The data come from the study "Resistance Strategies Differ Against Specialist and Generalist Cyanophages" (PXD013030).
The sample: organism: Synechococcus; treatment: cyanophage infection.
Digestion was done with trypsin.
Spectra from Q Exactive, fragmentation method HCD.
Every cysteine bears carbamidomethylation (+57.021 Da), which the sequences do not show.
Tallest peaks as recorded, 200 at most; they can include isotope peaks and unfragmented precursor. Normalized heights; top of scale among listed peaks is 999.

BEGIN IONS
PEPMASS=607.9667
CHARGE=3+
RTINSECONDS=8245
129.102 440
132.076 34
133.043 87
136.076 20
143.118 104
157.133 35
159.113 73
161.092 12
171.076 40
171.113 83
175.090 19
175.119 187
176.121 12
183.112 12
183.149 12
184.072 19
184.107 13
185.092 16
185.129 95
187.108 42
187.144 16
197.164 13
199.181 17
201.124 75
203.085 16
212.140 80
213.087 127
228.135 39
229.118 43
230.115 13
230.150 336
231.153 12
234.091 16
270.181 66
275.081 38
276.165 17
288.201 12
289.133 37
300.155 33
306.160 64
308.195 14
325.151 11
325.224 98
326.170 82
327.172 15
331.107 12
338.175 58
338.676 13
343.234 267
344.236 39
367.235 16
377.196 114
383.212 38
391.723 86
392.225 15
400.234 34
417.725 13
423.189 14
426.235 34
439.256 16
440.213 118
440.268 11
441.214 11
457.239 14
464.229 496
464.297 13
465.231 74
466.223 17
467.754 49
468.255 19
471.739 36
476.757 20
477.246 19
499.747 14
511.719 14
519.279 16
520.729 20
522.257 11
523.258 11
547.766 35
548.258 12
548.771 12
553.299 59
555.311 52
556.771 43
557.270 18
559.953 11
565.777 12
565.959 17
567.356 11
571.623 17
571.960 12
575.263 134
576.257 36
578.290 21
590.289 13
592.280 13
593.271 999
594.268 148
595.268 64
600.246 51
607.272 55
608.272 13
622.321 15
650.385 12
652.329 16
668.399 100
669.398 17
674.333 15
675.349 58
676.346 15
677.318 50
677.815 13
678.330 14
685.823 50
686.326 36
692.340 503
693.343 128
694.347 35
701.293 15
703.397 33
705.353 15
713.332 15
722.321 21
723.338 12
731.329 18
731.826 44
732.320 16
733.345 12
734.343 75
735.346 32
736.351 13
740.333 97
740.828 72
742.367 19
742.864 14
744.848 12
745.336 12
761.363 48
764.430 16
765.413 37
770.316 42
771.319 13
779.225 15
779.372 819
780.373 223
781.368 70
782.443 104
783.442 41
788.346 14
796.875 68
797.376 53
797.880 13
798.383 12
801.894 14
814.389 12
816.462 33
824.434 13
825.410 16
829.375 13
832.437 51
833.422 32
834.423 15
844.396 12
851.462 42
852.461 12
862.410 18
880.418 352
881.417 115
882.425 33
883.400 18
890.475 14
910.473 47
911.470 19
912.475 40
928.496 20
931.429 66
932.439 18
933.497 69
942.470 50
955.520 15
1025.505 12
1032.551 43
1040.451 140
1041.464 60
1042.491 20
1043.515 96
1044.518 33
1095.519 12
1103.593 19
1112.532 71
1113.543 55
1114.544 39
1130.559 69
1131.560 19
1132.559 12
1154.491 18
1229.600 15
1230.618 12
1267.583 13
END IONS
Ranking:
1) TKLPDLNCTSVESAMR [0.98]
Theoretical neutral mass: 1820.8761 Da
Error: +1.2 ppm
Share of listed intensity explained: 68%
Bond coverage: 13 of 15
Measured neutral mass: 1820.878 Da
Assignments:
Imm-C(cam): 133.043
int(SV-CO): 159.113
int(AM-CO): 175.090
y1: 175.119
y1 isotope: 176.121
int(PD-CO): 185.092
int(SV): 187.108
int(DL-CO): 201.124
int(AM): 203.085
b2-H2O: 212.140
int(PD): 213.087
int(LN): 228.135
int(DL): 229.118
b2: 230.150
b2 isotope: 231.153
int(NC): 275.081
y2-NH3: 289.133
y2: 306.160
b3-H2O: 325.224
int(LPD): 326.170
int(LPD) isotope: 327.172
b3: 343.234
b3 isotope: 344.236
y3: 377.196
b7-NH3++: 383.212
b7++: 391.723
b7++ isotope: 392.225
int(LPDL): 439.256
int(PDLN): 440.213
int(PDLN) isotope: 441.214
y4: 464.229
y4 isotope: 465.231
b8++: 471.739
y9-H2O++: 511.719
y9++: 520.729
b5: 555.311
b10-H2O++: 556.771
b10-H2O++ isotope: 557.270
b10++: 565.777
y5-H2O: 575.263
y5: 593.271
int(PDLNC): 600.246
b6-H2O: 650.385
b6: 668.399
b6 isotope: 669.398
y6-H2O: 674.333
y6: 692.340
y6 isotope: 693.343
y6 2nd isotope: 694.347
int(PDLNCT): 701.293
y13-H2O++: 731.329
y13-NH3++: 731.826
y13++: 740.333
y13++ isotope: 740.828
y7-H2O: 761.363
b7-H2O: 764.430
b7-NH3: 765.413
y7: 779.372
y7 isotope: 780.373
b7: 782.443
b7 isotope: 783.442
y14++: 796.875
y14++ isotope: 797.376
y14++ 2nd isotope: 797.880
y14++ 3rd isotope: 798.383
y8-H2O: 862.410
y8: 880.418
y8 isotope: 881.417
y8 2nd isotope: 882.425
b8: 942.470
b9-H2O: 1025.505
y9: 1040.451
b9: 1043.515
b9 isotope: 1044.518
b10-H2O: 1112.532
b10-H2O isotope: 1113.543
b10-H2O 2nd isotope: 1114.544
b10: 1130.559
b10 isotope: 1131.560
b10 2nd isotope: 1132.559
y10: 1154.491
y11: 1267.583
Further peaks fit a co-eluting peptide: LAVTEALSGVEK (2+, m/z 608.84): b2 185.129, y5 519.279, y7 703.397, y8 832.437, y10 1032.551, y11 1103.593